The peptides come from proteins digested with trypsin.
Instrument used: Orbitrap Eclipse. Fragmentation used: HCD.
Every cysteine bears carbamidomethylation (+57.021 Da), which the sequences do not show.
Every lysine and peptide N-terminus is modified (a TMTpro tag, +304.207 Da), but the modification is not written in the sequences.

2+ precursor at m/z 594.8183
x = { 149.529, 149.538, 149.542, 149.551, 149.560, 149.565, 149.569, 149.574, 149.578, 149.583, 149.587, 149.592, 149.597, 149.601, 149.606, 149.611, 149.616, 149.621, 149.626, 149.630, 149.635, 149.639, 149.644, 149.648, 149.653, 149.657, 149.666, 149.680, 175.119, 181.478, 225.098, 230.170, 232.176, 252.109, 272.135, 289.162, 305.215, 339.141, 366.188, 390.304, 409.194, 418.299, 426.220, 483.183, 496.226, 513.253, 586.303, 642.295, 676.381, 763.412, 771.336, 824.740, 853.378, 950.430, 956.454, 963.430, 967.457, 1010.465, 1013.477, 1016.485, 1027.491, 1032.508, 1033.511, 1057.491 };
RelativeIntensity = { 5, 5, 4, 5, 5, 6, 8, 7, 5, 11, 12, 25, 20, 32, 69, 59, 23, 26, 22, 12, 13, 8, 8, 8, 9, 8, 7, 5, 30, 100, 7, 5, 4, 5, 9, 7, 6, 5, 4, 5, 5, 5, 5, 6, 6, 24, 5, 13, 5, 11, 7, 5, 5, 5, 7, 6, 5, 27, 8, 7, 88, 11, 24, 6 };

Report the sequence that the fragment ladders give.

The 2+ precursor ion, m/z 594.8183, has neutral mass 1187.622 Da.

y ions in order from the C-terminus, measured from water plus a proton (19.018):
y1 175.119: +156.101 = R
y2 289.162: +114.043 = N
y3 426.220: +137.058 = H
y4 513.253: +87.033 = S
y5 642.295: +129.042 = E
y6 771.336: +129.041 = E
Gap from the last y ion to MH+: 417.29 = L/I with the terminal +304.21

In the b series, reading runs from the N-terminus and begins at a proton (1.007):
b1 418.299: +417.292 = L/I with the terminal +304.21
b3 676.381: +258.082 = maybe E + E
b4 763.412: +87.031 = S
From the final b ion to the full peptide (MH+, water subtracted): 407.21 = an unresolved gap

Matched to LEESHNR, 1187.622 Da calc. Telling L from I takes more than these masses.

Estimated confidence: confident, 99%
Fragment ions: 175.12 -> y1 | 289.16 -> y2 | 426.22 -> y3 | 513.25 -> y4 | 642.30 -> y5 | 771.34 -> y6 | 418.30 -> b1 | 676.38 -> b3 | 763.41 -> b4 | 272.14 -> y2-NH3 | 409.19 -> y3-NH3 | 496.23 -> y4-NH3 | 390.30 -> a1 | 586.30 -> prec-NH3 2+ | 305.22 -> whole tag